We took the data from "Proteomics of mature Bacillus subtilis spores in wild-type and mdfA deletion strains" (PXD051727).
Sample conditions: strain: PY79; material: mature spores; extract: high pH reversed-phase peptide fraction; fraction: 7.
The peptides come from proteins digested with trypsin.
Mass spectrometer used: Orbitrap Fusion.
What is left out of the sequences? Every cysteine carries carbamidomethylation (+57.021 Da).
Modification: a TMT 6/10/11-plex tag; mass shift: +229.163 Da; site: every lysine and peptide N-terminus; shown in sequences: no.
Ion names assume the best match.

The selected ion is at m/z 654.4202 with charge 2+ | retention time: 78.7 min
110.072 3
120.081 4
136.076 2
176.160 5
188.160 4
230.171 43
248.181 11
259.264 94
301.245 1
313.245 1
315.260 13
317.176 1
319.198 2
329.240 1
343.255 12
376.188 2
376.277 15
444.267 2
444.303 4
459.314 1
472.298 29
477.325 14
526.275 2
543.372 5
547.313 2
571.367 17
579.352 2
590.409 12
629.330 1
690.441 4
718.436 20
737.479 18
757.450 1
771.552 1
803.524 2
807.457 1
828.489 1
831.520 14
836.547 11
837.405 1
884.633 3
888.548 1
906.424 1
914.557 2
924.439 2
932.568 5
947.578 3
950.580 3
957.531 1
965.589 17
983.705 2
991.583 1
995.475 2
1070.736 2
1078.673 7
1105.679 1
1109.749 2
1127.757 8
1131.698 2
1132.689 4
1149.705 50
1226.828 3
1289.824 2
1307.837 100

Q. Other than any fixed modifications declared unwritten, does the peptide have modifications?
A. The answer is no.

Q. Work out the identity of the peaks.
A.
| m/z | ion |
|---|---|
| 376.277 | y1 |
| 477.325 | y2 |
| 590.409 | y3 |
| 737.479 | y4 |
| 836.547 | y5 |
| 965.589 | y6 |
| 343.255 | b1 |
| 472.298 | b2 |
| 571.367 | b3 |
| 718.436 | b4 |
| 831.520 | b5 |
| 932.568 | b6 |
| 459.314 | y2-H2O |
| 947.578 | y6-H2O |
| 914.557 | b6-H2O |
| 315.260 | a1 |
| 444.303 | a2 |
| 543.372 | a3 |
| 690.441 | a4 |
| 803.524 | a5 |
| 1307.837 | parent |
| 376.188 | EVF internal |
| 120.081 | imm F |
| 230.171 | whole tag |

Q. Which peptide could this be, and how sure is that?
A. IEVFLTK
Match confidence: firm
Alternative assignments: -

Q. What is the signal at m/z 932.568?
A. The m/z 932.568 peak is b6, meaning the first 6 residues (IEVFLT), charge 1+.